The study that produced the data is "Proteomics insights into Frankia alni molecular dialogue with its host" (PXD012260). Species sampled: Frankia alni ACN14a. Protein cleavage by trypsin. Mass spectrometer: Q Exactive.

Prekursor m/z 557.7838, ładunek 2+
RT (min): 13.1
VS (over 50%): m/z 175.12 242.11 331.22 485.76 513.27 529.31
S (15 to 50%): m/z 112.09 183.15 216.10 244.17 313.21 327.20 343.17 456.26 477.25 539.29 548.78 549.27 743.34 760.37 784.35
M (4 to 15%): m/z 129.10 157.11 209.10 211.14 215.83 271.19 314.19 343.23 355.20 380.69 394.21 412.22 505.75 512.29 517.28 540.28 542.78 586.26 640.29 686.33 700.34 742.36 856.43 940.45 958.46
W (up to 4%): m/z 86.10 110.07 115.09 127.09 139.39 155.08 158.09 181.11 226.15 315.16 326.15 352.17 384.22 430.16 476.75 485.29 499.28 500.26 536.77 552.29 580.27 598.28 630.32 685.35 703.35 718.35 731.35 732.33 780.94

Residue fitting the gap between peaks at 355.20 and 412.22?
Difference 57.02, in line with glycine (G) (residue mass 57.02).

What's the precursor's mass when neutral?
1113.553 Da, from (m/z − 1.00728) × 2.

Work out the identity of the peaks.
86.10  L/I immonium
112.09  R-NH3 immonium
127.09  int. GP-CO
155.08  int. GP
157.11  y1-H2O
158.09  y1-NH3
175.12  y1
183.15  int. PL-CO
211.14  int. PL
242.11  b3
313.21  y2-H2O
314.19  y2-NH3
327.20  a4
331.22  y2
343.17  y6-H2O++
355.20  b4
380.69  y7++
394.21  b5-H2O
412.22  b5
476.75  y9-H2O++
477.25  y9-NH3++
485.76  y9++
499.28  y4-H2O
500.26  y4-NH3
505.75  y10-NH3++
517.28  y4
548.78  prec-H2O++
549.27  prec-NH3++
580.27  b7-H2O
598.28  b7
685.35  y6-H2O
686.33  y6-NH3
703.35  y6
742.36  y7-H2O
743.34  y7-NH3
760.37  y7
784.35  b9
856.43  y8-NH3
940.45  b10

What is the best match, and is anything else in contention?
SGPLGGEADRR (99%)